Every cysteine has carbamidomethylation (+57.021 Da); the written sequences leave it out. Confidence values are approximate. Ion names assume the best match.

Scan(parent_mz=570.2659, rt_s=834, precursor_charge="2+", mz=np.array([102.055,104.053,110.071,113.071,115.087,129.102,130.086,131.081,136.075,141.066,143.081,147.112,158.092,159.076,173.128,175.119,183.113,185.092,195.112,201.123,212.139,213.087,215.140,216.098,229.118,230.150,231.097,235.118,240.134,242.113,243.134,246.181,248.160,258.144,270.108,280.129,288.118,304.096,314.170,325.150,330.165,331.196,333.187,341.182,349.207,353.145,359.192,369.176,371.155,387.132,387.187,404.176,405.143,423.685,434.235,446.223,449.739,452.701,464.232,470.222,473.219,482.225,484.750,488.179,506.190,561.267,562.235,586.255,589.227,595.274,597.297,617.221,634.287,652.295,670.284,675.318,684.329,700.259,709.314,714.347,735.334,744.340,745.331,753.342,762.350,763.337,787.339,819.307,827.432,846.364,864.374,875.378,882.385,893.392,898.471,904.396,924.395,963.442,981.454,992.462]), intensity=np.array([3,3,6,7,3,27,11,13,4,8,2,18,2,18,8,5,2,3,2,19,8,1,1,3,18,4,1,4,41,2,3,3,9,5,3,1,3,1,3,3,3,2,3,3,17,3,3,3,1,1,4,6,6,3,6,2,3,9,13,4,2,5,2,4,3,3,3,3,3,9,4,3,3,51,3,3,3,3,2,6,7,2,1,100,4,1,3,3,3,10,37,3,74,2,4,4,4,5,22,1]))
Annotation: 147.112 y1 +K, 248.160 y2 +T, 349.207 y3 +T, 464.232 y4 +D, 595.274 y5 +M, 652.295 y6 +G, 753.342 y7 +T, 882.385 y8 +Q(+0.98), 981.454 y9 +V, 159.076 b2 +GT, 258.144 b3 +V, 387.187 b4 +Q(+0.98), 129.102 y1-H2O, 130.086 y1-NH3, 331.196 y3-H2O, 446.223 y4-H2O, 634.287 y6-H2O, 735.334 y7-H2O, 864.374 y8-H2O, 963.442 y9-H2O, 482.225 y9-H2O++, 141.066 b2-H2O, 240.134 b3-H2O, 369.176 b4-H2O, 470.222 b5-H2O, 131.081 a2, 230.150 a3, 359.192 a4, 173.128 internal TV-CO, 183.113 internal TV-H2O, 201.123 internal TV, 213.087 internal Q(+0.98)T-H2O, 229.118 internal VQ(+0.98), 231.097 internal Q(+0.98)T, 270.108 internal Q(+0.98)TG-H2O, 288.118 internal Q(+0.98)TG, 304.096 internal GMD, 330.165 internal TVQ(+0.98), 405.143 internal TGMD, 104.053 Imm-M
Top candidate: GTVQ(+0.98)TGMDTTK, near certain, 99%
Mods: deamidation on Q4
Formula: C45H78N12O20S
Monoisotopic mass: 1138.5176 Da
Precursor mass error: -0.3 ppm
Explained intensity: 75%
Backbone bonds with an ion: 9 of 10
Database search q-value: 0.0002
Neutral mass: 1138.517 Da

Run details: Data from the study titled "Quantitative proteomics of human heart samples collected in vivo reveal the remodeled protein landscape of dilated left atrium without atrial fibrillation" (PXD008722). Material from Homo sapiens was analysed. Experimental condition: material: right atrium biopsy; clinical group: mitral valve regurgitation; fraction: 11. The proteins were cleaved with trypsin. Setup: Q Exactive, HCD.